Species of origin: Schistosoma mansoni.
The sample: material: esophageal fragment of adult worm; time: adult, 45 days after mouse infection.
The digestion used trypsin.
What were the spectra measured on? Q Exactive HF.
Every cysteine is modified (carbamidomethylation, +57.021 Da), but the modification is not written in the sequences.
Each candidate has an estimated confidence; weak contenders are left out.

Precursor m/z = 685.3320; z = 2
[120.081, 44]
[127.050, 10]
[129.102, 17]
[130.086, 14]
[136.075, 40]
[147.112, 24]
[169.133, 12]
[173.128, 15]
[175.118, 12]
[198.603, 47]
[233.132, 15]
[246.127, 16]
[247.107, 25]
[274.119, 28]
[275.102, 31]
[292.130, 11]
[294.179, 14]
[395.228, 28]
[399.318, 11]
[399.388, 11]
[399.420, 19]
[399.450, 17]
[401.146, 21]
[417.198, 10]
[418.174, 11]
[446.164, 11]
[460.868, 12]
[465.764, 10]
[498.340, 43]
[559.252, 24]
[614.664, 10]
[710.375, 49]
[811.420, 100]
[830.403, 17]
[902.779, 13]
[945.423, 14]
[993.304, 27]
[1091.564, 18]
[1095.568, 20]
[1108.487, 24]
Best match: [-17.0265]-QYGNLTSDITFK, 99%
PTMs: cyclisation to pyroglutamate on the N-terminus
Formula: C62H92N14O21
Error: -4.9 ppm
Explained intensity: 52%
Cleavages seen: 7 of 11
Taxon: Schistosoma mansoni
Precursor neutral mass: 1368.649 Da
Order not fixed by the main ion series: Q1-Y2, G3-N4, S7-I9
Annotation:
811.420  y7
710.375  y6
120.081  imm F
136.075  imm Y
275.102  b2
395.228  y3
247.107  a2
147.112  y1
559.252  b5
1095.568  y10
129.102  y1-18
294.179  y2
130.086  y1-17
418.174  a4
446.164  b4
417.198  int(LTSD)